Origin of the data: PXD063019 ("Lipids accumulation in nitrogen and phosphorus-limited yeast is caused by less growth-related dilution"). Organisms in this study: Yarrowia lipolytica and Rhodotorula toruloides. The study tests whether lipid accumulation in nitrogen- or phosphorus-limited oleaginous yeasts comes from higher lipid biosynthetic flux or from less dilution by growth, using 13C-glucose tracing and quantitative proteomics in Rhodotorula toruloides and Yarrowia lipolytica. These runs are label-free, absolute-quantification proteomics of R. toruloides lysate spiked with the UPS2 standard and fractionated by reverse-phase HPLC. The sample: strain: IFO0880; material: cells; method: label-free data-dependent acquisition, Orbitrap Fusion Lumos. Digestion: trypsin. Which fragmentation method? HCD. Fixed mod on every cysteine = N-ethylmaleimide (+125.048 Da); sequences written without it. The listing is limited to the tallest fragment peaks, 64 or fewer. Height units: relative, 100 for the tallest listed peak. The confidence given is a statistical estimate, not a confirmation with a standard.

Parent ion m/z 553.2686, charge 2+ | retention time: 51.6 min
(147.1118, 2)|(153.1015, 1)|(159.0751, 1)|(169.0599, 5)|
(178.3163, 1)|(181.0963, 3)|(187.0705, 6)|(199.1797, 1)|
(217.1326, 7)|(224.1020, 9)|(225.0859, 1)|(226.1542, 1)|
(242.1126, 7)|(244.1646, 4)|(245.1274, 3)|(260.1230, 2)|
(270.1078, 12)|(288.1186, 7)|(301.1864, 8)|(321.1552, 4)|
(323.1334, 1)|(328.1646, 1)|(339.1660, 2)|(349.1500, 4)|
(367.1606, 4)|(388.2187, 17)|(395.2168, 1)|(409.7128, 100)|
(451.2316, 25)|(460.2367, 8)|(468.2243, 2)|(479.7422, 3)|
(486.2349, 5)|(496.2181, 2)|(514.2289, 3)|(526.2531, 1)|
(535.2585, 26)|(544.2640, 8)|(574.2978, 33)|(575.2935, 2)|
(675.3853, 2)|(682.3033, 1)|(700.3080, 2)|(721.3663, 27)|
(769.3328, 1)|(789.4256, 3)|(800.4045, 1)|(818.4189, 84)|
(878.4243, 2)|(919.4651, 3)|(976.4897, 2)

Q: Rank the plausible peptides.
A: EGTPFWSGPK - 99%

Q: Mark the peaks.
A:
y1: 147.11
y2: 244.16
y3: 301.19
y4: 388.22
y5: 574.30
y6: 721.37
y7: 818.42
y7++: 409.71
y8: 919.47
y8++: 460.24
y9: 976.49
b2: 187.07
b3: 288.12
y2-H2O: 226.15
y7-H2O: 800.40
y8-H2O++: 451.23
y9-H2O++: 479.74
b2-H2O: 169.06
b3-H2O: 270.11
b4-H2O: 367.16
b5-H2O: 514.23
b6-H2O: 700.31
a2: 159.08
a3: 260.12
precursor-H2O++: 544.26
int PF-CO: 217.13
int SGP-H2O: 224.10
int SGP: 242.11
int PF: 245.13